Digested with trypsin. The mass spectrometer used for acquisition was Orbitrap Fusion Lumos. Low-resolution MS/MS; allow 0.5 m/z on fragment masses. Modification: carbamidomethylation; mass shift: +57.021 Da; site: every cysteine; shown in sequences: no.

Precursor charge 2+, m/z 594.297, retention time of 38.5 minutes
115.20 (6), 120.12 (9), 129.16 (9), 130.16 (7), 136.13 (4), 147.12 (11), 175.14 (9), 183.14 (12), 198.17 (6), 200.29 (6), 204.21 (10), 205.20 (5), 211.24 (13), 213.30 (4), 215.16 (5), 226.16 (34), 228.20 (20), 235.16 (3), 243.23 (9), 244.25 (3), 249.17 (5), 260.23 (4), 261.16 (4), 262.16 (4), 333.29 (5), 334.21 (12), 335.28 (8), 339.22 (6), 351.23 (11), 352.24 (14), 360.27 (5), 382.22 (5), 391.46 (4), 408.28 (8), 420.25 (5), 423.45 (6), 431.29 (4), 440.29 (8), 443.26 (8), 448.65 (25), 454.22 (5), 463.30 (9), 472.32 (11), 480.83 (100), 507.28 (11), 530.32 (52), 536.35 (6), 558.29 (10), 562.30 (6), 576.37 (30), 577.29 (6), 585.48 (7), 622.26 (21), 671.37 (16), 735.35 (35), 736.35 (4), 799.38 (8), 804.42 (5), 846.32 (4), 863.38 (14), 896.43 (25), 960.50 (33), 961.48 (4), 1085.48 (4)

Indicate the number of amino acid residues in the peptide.
Residues: 10.

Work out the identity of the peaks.
y1 +R = 175.14, y3 +GQ = 360.27, y4 +M(ox) = 507.28, y5 +D = 622.26, y6 +I = 735.35, y7 +Q = 863.38, y8 +P = 960.50, y8²⁺ = 480.83, b2 +LN = 228.20, y7-NH3 = 846.32, b2-NH3 = 211.24, a2 = 200.29, parent-H2O²⁺ = 585.48, y6 13C = 736.35, y8 13C = 961.48

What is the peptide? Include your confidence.
LNPQIDM(ox)GQR
Certainty: 99%